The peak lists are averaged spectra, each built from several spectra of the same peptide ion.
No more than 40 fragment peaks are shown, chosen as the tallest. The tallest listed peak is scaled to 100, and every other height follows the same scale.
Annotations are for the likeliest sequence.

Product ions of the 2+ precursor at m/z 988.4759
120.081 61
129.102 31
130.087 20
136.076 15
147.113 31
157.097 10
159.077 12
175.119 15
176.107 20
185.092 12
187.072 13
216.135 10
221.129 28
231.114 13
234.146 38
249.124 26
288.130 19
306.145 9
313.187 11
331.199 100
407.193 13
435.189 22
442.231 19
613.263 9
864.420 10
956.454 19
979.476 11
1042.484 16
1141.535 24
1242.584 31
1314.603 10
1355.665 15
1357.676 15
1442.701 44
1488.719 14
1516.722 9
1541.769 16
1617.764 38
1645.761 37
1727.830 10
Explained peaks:
ion	m/z
y(1) +K	147.113
y(2) +S	234.146
y(3) +P	331.199
y(5) +ME[Cation:Na]	613.263
y(8) +PFV	956.454
y(10) +GQ	1141.535
y(11) +T	1242.584
y(12) +L	1355.665
y(13) +S	1442.701
y(14) +V	1541.769
y(16) +GE	1727.830
y(16)²⁺	864.420
b(2) +FT	249.124
b(3) +G	306.145
b(4) +E	435.189
b(15)	1645.761
y(1)-H2O	129.102
y(1)-NH3	130.087
y(2)-H2O	216.135
y(3)-H2O	313.187
b(2)-H2O	231.114
a(2)	221.129
a(4)	407.193
a(15)	1617.764
precursor-H2O²⁺	979.476
int. PS-CO	157.097
int. TG	159.077
int. PS	185.092
int. GE	187.072
imm. F	120.081
Rank 1: FTGEVSLTGQPFVMEPSK with a sodium ion in place of a proton (+21.982 Da); the site is not settled
Confidence: 0.99
Taxon: Escherichia coli

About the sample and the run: Sample from Escherichia coli. Peptide fragmentation: HCD.